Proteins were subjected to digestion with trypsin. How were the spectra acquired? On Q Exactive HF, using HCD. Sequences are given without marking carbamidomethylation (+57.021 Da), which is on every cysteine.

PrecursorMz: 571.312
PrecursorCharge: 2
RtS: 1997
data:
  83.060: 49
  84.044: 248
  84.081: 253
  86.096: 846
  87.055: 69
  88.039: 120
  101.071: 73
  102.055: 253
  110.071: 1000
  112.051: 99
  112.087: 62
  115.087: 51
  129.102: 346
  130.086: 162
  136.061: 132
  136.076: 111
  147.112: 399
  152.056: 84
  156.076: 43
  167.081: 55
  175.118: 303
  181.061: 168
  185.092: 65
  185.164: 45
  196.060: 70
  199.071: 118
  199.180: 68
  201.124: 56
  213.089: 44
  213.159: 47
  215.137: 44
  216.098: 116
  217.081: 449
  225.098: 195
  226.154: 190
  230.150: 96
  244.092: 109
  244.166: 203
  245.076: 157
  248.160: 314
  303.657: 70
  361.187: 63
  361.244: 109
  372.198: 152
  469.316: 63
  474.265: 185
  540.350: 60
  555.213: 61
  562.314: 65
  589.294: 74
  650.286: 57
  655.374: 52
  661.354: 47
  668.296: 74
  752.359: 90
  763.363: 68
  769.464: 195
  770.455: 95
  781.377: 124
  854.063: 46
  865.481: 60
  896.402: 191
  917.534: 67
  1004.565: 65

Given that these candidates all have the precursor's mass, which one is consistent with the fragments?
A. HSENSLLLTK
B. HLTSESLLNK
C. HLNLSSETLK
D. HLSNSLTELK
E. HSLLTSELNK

A
The counts of b and y ions that match are 9 for A, 2 for B, 4 for C, 2 for D and 4 for E.

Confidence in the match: 0.99
Fragment ions: 110.071 imm(H); 86.096 imm(L/I); 147.112 y1; 129.102 y1-H2O; 248.160 y2; 84.081 imm(K-NH3); 102.055 imm(E); 84.044 imm(E-H2O); 225.098 b2; 130.086 y1-NH3; 781.377 b7; 361.244 y3; 230.150 y2-H2O; 668.296 b6; 87.055 imm(N); 763.363 b7-H2O; 917.534 y8; 1004.565 y9; 562.314 precursor-H2O^2+; 555.213 b5; 650.286 b6-H2O